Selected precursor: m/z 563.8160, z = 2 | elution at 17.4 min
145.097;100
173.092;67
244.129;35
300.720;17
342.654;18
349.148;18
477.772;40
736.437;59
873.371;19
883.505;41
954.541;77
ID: TAAFNYAIKK
Chance of being right: 0.90
Elemental formula: C53H83N13O14
Calculated monoisotopic mass: 1125.6182 Da
Bonds covered: 3 of 9
Protein match: Glutamate dehydrogenase (CPZ25_017985, A0A4P9CEG8)
Organism: Eubacterium maltosivorans
Measured neutral mass: 1125.617 Da
Peak identities: y6 at 736.437; y7 at 883.505; y8 at 954.541; y8²⁺ at 477.772; b2 at 173.092; b3 at 244.129; a2 at 145.097; int. NYA at 349.148

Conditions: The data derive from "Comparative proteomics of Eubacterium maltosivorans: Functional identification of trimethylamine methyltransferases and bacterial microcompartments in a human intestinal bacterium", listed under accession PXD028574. Biological source: Eubacterium maltosivorans. Eubacterium maltosivorans, a human gut bacterium, was grown on different quaternary amines (carnitine, choline, betaine) and a further condition to identify proteins such as trimethylamine methyltransferases and bacterial microcompartment proteins involved in their degradation. Each condition was done in two biological replicates and analysed by shotgun proteomics. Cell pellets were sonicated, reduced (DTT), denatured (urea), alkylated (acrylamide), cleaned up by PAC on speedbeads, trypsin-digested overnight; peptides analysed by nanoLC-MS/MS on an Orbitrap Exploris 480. Experimental condition: material: cells; medium: basal medium with 2.5 g/L peptone and 2.5 g/L yeast extract; treatment: choline; dose: 20 mM; time: late exponential phase. Peptides were produced with trypsin as the protease. How were the spectra acquired? On Orbitrap Exploris 480, using HCD.